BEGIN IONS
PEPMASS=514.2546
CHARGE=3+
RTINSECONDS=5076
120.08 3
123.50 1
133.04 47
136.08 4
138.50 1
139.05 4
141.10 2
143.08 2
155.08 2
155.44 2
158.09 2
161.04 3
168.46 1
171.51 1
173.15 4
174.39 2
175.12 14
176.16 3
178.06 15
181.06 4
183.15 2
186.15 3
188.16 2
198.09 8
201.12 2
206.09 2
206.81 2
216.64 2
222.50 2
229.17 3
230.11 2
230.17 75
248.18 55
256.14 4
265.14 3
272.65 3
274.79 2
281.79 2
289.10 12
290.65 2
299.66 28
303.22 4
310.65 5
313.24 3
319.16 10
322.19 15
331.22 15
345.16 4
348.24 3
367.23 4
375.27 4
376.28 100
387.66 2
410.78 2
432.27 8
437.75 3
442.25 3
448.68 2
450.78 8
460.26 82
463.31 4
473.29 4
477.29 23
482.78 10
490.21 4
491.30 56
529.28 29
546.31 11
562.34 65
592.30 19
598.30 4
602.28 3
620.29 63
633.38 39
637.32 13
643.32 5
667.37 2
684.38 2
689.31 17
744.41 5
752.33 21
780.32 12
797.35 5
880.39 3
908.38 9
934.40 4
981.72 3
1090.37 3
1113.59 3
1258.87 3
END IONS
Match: (tmt)-TEC(cam)C(cam)QAADK(tmt) (confidence 99%)
Mods: a TMT 6/10/11-plex tag on the N-terminus, carbamidomethylation on C3, carbamidomethylation on C4 and a TMT 6/10/11-plex tag on K9 | Elemental formula: C56[13C]8H107N15[15N]2O22S2 | Calculated monoisotopic mass: 1539.7427 Da | Precursor error: -0.5 ppm | Matched intensity: 62% | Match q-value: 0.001 | Taxon: Homo sapiens | Neutral mass: 1539.742 Da | Cleavage: one end was not made by the enzyme | Residues whose order the peaks leave open: none
Assigned peaks: immonium C(cam) 133.04 | internal AA 143.08 | intact tag 230.17 | internal C(cam)Q 289.10 | a1 303.22 | b1 331.22 | y1 376.28 | a2 432.27 | b2-H2O 442.25 | b2 460.26 | y2-H2O 473.29 | y2 491.30 | y3 562.34 | a3 592.30 | b3-H2O 602.28 | b3 620.29 | y4 633.38 | y5-NH3 744.41 | a4 752.33 | b4 780.32 | a5 880.39 | b5 908.38

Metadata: Sampled organism(s): Homo sapiens. Recorded for this sample: material: lung tissue; clinical group: never-smoker lung adenocarcinoma without EGFR or ALK alteration; extract: tryptic peptides, high-pH reversed-phase fraction, global proteome; fraction: 20. Peptides were produced with trypsin as the protease. Recorded with HCD fragmentation (instrument: Q Exactive).